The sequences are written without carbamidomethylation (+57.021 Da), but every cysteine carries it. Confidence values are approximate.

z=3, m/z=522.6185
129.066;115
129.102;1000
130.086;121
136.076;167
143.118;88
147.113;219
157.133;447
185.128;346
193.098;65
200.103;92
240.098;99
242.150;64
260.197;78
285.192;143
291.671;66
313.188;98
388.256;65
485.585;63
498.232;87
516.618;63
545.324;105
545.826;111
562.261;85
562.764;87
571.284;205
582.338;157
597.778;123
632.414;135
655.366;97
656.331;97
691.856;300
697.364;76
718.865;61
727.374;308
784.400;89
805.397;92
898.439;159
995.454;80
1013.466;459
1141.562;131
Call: QQGYGGQSKPIFKK (prob. 0.90)
Elemental formula: C71H112N20O20
Theoretical neutral mass: 1564.8362 Da
Matched intensity: 42%
Bonds covered: 4 of 13
Species: Trichoplusia ni
Peaks accounted for: y1-H2O (129.102) | b10-H2O (1013.466) | y1 (147.113) | imm. Y (136.076) | y5 (632.414) | y1-NH3 (130.086) | y10++ isotope (545.826) | y10++ (545.324) | b2-NH3 (240.098) | int. SKP (313.188) | y12++ (655.366) | p-H2O+++ (516.618)

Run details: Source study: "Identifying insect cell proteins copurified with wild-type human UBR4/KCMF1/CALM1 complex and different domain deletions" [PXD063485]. Biological source: Trichoplusia ni. The sample: strain: High Five cells; material: purified recombinant human UBR4/KCMF1/CALM1 complex with copurified insect proteins; extract: HisTrap affinity and size-exclusion purification. Digestion: trypsin. Measured on Orbitrap Exploris 480 (HCD).